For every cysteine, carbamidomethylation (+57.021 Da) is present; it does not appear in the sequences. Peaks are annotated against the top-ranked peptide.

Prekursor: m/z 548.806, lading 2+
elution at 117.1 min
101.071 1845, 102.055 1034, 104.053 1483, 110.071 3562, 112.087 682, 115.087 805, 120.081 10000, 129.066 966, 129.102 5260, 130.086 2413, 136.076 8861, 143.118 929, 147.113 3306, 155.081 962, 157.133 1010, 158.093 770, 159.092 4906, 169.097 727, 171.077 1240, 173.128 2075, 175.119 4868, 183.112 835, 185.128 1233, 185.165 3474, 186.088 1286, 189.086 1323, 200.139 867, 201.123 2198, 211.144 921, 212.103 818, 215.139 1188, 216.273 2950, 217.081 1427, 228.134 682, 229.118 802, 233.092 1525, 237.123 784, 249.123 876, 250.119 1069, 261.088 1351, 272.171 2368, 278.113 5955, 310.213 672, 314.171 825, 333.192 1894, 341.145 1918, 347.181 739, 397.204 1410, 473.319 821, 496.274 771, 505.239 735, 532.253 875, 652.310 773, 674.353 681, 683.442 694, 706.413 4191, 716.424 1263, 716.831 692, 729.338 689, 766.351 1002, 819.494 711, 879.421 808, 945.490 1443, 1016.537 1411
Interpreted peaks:
147.113,y1 +K
397.204,y3 +SY
496.274,y4 +V
706.413,y6 +PL
819.494,y7 +I
278.113,b2 +YN
129.102,y1-H2O
130.086,y1-NH3
261.088,b2-NH3
250.119,a2
310.213,int. PLV
136.076,immonium Y
Putative peptide: YNIPLVSYK
Confidence in the match: secure
Molecular formula: C53H81N11O14
Theoretical neutral mass: 1095.5964 Da
Explained intensity: 31%
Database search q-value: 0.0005
Organism: Homo sapiens
Residues whose order the peaks leave open: Y1-N2, P4-L5, S7-Y8

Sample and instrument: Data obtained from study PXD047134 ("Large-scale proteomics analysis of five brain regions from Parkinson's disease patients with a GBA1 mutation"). The origin of the sample is Homo sapiens. Conditions of this sample: material: brain tissue; clinical group: idiopathic Parkinson's disease. Proteolytic enzyme: trypsin. The peptide ions were fragmented by HCD; the mass spectrometer was Q Exactive HF.